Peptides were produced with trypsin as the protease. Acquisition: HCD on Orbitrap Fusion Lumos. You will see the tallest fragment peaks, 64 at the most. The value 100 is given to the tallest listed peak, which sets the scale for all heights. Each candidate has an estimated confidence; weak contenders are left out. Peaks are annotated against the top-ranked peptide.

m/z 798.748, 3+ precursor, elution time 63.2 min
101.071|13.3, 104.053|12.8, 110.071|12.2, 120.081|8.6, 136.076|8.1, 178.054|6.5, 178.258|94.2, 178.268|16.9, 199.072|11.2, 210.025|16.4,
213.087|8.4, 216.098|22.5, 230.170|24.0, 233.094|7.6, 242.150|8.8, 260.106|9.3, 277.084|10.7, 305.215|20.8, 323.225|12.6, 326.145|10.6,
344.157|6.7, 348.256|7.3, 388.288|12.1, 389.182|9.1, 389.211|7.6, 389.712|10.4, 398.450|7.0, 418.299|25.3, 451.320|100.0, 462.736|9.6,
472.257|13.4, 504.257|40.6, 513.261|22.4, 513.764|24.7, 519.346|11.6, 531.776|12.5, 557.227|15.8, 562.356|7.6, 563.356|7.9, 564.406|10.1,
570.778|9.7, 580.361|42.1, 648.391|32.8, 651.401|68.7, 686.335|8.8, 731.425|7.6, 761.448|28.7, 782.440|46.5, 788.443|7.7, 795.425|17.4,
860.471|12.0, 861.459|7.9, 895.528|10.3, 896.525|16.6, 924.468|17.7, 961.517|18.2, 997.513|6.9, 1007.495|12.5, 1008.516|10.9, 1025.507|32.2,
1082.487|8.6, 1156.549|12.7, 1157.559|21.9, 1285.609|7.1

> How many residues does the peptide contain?
Peptide length = 15 residues.

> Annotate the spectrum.
451.32 = y1+ +K[TMTpro], 580.36 = y2+ +E, 651.40 = y3+ +A, 782.44 = y4+ +M, 895.53 = y5+ +L, 418.30 = b1+ +[TMTpro]-L, 519.35 = b2+ +T, 648.39 = b3+ +E, 795.43 = b4+ +M[Oxidation], 924.47 = b5+ +E, 1025.51 = b6+ +T, 1156.55 = b7+ +M, 562.36 = y2-H2O+, 731.43 = b4-CH4SO+, 860.47 = b5-CH4SO+, 961.52 = b6-CH4SO+, 1007.50 = b6-H2O+, 326.15 = internal QSQ-H2O, 344.16 = internal QSQ, 101.07 = Q immonium, 104.05 = M immonium, 305.22 = cleaved tag

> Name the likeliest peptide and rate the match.
- [TMTpro]-LTEM[Oxidation]ETMQSQLMAEK[TMTpro] (almost certain)